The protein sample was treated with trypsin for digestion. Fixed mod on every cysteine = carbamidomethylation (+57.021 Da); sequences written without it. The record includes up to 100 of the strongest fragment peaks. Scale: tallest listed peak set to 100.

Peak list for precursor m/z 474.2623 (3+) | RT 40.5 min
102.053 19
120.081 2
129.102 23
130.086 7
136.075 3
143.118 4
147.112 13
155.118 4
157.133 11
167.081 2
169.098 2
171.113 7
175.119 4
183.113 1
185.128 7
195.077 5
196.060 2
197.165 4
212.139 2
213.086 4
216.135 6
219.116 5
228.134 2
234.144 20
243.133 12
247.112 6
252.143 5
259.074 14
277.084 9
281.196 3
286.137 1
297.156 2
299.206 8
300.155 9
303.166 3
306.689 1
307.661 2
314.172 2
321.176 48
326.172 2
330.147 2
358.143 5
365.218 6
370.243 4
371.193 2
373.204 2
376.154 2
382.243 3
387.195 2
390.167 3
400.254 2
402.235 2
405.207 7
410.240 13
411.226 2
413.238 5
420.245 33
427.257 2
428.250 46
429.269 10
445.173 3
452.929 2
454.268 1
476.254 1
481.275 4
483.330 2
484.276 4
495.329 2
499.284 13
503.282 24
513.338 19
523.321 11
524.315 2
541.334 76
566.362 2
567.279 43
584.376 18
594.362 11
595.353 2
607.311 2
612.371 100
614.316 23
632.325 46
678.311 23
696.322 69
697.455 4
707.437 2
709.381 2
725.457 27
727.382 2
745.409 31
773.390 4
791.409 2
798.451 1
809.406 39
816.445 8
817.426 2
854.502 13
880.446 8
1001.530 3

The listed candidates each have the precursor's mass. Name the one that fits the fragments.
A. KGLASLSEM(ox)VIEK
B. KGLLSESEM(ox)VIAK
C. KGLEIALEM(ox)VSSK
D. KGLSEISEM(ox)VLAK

C. b and y ions matched: 3 for A, 2 for B, 17 for C and 2 for D.

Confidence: very strong, 99%
Annotated peaks:
y1: 147.112
y2: 234.144
y3: 321.176
y4: 420.245
y5: 567.279
y6: 696.322
y7: 809.406
y7++: 405.207
y8: 880.446
b3: 299.206
b4: 428.250
b5: 541.334
b6: 612.371
b6++: 306.689
b7: 725.457
b8: 854.502
b9: 1001.530
y1-H2O: 129.102
y1-NH3: 130.086
y2-H2O: 216.135
y3-H2O: 303.166
y4-H2O: 402.235
y5-CH4SO: 503.282
y6-CH4SO: 632.325
y6-H2O: 678.311
y7-CH4SO: 745.409
y7-CH4SO++: 373.204
y8-CH4SO: 816.445
b2-NH3: 169.098
b3-H2O: 281.196
b4-H2O: 410.240
b4-NH3: 411.226
b5-H2O: 523.321
b6-H2O: 594.362
b7-H2O: 707.437
a4: 400.254
a5: 513.338
a6: 584.376
a7: 697.455
prec-CH4SO+++: 452.929
int. GL-CO: 143.118
int. IA-CO: 157.133
int. GL: 171.113
int. IA: 185.128
int. M(ox)V-CO: 219.116
int. LE: 243.133
int. M(ox)V: 247.112
int. EM(ox)-H2O: 259.074
int. EM(ox): 277.084
int. GLE: 300.155
int. EIA: 314.172
int. EM(ox)V-H2O: 358.143
int. EM(ox)V: 376.154
int. LEM(ox): 390.167
int. GLEI: 413.238
int. LEIA: 427.257
imm(E): 102.053